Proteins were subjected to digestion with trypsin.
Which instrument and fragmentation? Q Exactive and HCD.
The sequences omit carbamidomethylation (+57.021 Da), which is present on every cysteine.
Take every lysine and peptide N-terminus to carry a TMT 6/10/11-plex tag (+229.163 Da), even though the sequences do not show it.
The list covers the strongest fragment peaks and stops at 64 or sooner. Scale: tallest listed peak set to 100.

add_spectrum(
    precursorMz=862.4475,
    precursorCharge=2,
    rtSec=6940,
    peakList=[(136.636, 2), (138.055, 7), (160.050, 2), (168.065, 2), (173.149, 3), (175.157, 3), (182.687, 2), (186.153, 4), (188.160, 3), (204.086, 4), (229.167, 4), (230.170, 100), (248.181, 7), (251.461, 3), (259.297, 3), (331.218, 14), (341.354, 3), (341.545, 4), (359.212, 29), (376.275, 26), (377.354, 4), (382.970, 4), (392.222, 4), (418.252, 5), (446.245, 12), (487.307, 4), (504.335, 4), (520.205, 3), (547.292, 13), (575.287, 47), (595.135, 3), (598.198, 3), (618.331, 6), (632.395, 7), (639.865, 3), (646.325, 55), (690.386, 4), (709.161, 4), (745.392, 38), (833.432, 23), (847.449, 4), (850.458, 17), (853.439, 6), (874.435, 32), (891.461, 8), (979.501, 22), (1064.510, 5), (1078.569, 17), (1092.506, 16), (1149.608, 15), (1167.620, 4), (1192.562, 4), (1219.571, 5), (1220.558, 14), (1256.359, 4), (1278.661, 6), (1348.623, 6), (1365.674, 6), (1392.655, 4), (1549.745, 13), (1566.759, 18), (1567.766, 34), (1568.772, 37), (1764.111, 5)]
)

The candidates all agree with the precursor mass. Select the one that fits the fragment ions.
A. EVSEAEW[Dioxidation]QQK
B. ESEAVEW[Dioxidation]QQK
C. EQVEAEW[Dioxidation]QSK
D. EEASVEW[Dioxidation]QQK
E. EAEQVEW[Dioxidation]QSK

Candidate B: ESEAVEW[Dioxidation]QQK.

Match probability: 90%
Explained peaks: 230.170 is cleaved tag; 646.325 is b4; 575.287 is b3; 745.392 is b5; 874.435 is b6; 359.212 is b1; 376.275 is y1; 833.432 is y4-NH3; 979.501 is y5; 850.458 is y4; 1078.569 is y6; 1092.506 is b7; 1149.608 is y7; 331.218 is a1; 1220.558 is b8; 547.292 is a3; 446.245 is b2; 632.395 is y3; 853.439 is precursor-H2O^2; 618.331 is a4; 1348.623 is b9; 1278.661 is y8; 1365.674 is y9; 1064.510 is a7; 418.252 is a2; 504.335 is y2; 1192.562 is a8; 487.307 is y2-NH3